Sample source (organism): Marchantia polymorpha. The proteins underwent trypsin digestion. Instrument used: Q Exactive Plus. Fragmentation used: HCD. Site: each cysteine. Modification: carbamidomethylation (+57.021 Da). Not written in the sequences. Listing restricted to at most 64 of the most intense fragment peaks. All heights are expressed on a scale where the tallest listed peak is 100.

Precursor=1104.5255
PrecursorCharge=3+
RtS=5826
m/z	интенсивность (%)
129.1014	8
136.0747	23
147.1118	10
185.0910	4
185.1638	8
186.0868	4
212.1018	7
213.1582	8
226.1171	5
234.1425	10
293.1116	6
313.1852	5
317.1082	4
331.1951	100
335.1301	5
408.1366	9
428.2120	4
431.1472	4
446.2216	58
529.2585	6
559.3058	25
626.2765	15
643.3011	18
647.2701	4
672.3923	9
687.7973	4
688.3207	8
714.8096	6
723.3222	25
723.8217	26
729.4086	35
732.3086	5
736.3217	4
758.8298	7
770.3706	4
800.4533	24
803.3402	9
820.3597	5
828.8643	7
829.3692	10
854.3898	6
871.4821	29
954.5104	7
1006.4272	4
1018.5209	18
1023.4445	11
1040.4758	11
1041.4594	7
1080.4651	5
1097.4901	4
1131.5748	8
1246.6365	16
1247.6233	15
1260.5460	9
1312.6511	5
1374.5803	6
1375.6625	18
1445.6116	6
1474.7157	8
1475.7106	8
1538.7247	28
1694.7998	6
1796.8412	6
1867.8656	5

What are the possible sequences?
1. VLSNDNPNWGYNAATGVYEDLM[Oxidation]AAGIIDPSK (0.99)

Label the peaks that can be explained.
y3 331.1951, y4 446.2216, y7 729.4086, y9 871.4821, y14 1538.7247, b7-NH3 723.3222, y5 559.3058, y8 800.4533, imm. Y 136.0747, y13 1375.6625, b6 643.3011, y10 1018.5209, y12 1246.6365, b6-NH3 626.2765, b9 1040.4758, b9-NH3 1023.4445, y2 234.1425, y1 147.1118, y6 672.3923, b11 1260.5460, int. YED 408.1366, b2 213.1582, y1-H2O 129.1014, a2 185.1638, int. NP 212.1018, b5 529.2585, int. YE 293.1116, b12 1374.5803, b8 854.3898, y16 1694.7998, b13 1445.6116, y3-H2O 313.1852, b10-NH3 1080.4651, int. GYN 335.1301, int. PNWGYN 732.3086, y4-H2O 428.2120, int. SNDN 431.1472, int. SND 317.1082, int. PS 185.0910, int. NA 186.0868, b10 1097.4901